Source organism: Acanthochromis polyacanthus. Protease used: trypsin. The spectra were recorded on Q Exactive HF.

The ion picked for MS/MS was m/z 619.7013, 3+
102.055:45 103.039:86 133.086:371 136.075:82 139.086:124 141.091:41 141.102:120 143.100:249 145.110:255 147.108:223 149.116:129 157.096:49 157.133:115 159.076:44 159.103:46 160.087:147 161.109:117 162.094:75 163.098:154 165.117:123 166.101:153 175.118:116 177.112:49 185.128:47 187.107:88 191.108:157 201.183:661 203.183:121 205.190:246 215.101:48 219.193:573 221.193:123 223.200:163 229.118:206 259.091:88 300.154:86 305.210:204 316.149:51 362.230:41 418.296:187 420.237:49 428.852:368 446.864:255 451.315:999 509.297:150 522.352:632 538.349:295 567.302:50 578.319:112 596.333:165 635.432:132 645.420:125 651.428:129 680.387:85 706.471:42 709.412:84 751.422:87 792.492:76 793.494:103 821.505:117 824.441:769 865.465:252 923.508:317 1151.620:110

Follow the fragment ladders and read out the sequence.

Precursor m/z 619.7013, charge 3+, neutral mass 1856.082 Da.

Start at 19.018 (water plus a proton) and follow the y series from the C-terminus:
y1 451.315: +432.297 = K(+304.21)
y2 522.352: +71.037 = A
y3 635.432: +113.080 = L/I
y4 706.471: +71.039 = A
y5 821.505: +115.034 = D
Intact peptide (MH+) less the final y ion: 1035.58 = residues left unassigned

b ions in order from the N-terminus, measured from a proton (1.007):
b1 362.230: +361.223 = G with the terminal +304.21
b2 509.297: +147.067 = F
b3 596.333: +87.036 = S
b4 709.412: +113.079 = L/I
b5 824.441: +115.029 = D
b6 923.508: +99.067 = V
b8 1151.620: +228.112 = possibly D + L/I, or E + V, or M + P (order not shown)

Joining the ladders at b 923.508 and y 821.505: 113.08 = L/I

This spectrum was matched to (+304.21)-GFSIDVLDALAK(+304.21), which has a computed mass of 1856.087 Da. The mass differences alone cannot distinguish L from I.

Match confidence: 99%
Fragment matches: 451.315 y1+; 824.441 b5+; 522.352 y2+; 923.508 b6+; 305.210 tag ion; 596.333 b3+; 509.297 b2+; 635.432 y3+; 821.505 y5+; 578.319 b3-H2O+; 1151.620 b8+; 300.154 int. LDA; 709.412 b4+; 316.149 int. SID; 706.471 y4+; 362.230 b1+
Looks chimeric with: (+304.21)-DFLAGGISAAISK(+304.21), 3+, precursor 620.04. Ions: 538.349 y2+; 567.302 b2+; 651.428 y3+; 680.387 b3+; 751.422 b4+; 865.465 b6+